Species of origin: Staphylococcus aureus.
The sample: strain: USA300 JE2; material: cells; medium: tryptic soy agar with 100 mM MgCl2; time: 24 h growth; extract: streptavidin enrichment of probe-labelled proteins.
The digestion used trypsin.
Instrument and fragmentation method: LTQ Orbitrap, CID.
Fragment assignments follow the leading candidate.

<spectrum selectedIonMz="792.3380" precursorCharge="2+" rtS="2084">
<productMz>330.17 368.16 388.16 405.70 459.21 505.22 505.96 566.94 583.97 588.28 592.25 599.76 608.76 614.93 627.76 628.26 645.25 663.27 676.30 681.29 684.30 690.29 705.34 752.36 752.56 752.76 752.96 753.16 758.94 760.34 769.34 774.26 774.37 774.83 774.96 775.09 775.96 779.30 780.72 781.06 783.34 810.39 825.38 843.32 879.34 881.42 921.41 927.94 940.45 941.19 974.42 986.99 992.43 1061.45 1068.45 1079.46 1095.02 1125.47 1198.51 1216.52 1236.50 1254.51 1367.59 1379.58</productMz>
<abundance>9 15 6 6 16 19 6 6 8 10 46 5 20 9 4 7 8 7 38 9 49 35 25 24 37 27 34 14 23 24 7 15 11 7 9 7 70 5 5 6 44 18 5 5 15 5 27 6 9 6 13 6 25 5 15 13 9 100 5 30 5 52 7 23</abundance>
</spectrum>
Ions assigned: 368.16 (y2 +YW), 505.22 (y3 +H), 592.25 (y4 +S), 705.34 (y5 +L), 921.41 (y7 +ES), 1068.45 (y8 +M(ox)), 1125.47 (y9 +G), 1254.51 (y10 +E), 627.76 (y10++), 1367.59 (y11 +I), 684.30 (y11++), 330.17 (b3 +TDI), 459.21 (b4 +E), 663.27 (b6 +GM(ox)), 879.34 (b8 +ES), 992.43 (b9 +L), 1079.46 (b10 +S), 1216.52 (b11 +H), 608.76 (b11++), 1379.58 (b12 +Y), 690.29 (b12++), 1236.50 (y10-H2O), 645.25 (b6-H2O), 974.42 (b9-H2O), 1061.45 (b10-H2O), 1198.51 (b11-H2O), 599.76 (b11-H2O++), 681.29 (b12-H2O++), 760.34 (parent-CH4SO++), 783.34 (parent-H2O++), 388.16 (int(SHY))
Suggested sequence: TDIEGM(ox)ESLSHYW
ID confidence: 0.99
PTMs: oxidation on M6
Matched intensity: 60%
Cleavages seen: 10 of 12
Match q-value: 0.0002
Measured neutral mass: 1582.661 Da
Specificity: one end was not made by the enzyme